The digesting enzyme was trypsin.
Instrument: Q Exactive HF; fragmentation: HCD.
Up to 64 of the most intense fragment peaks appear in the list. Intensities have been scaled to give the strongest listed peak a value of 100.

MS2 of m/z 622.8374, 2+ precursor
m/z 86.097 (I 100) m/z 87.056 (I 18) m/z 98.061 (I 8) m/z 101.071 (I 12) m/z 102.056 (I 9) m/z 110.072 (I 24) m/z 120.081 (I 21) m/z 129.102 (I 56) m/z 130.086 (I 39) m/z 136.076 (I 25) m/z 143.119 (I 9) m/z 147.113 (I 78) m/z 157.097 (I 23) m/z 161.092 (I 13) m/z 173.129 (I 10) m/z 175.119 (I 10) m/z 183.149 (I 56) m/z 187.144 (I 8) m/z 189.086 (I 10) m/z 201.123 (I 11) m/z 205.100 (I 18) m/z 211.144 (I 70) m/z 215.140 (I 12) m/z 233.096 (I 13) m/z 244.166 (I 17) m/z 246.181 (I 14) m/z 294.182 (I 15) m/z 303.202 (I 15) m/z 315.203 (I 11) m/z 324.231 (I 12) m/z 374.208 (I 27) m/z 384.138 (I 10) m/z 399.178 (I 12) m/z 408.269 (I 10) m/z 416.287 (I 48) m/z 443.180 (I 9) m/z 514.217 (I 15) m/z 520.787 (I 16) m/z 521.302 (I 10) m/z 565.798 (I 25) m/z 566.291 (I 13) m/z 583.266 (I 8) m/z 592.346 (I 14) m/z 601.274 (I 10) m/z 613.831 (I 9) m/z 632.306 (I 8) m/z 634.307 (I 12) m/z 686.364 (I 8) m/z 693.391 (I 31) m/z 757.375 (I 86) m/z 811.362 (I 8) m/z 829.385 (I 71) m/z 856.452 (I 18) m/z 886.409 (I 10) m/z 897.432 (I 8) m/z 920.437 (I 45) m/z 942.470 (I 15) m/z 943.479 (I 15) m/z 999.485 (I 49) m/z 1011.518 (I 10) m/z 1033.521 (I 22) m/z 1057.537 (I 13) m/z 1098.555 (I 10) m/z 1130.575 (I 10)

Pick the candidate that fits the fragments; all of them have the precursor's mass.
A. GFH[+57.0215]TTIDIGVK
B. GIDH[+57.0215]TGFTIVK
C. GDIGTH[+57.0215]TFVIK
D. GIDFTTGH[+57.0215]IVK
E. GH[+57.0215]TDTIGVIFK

Candidate A: GFH[+57.0215]TTIDIGVK. How many b and y ions match? 12 for A, 5 for B, 3 for C, 5 for D and 3 for E.

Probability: 90%
Interpreted peaks:
mz,ion
86.097,L/I immonium
110.072,H immonium
120.081,F immonium
129.102,y1-H2O
130.086,y1-NH3
147.113,y1
205.100,b2
246.181,y2
303.202,y3
399.178,b3
416.287,y4
520.787,y9 2+
583.266,b5-H2O
601.274,b5
613.831,precursor-H2O 2+
829.385,b7
942.470,b8
943.479,b8 isotope
999.485,b9
1098.555,b10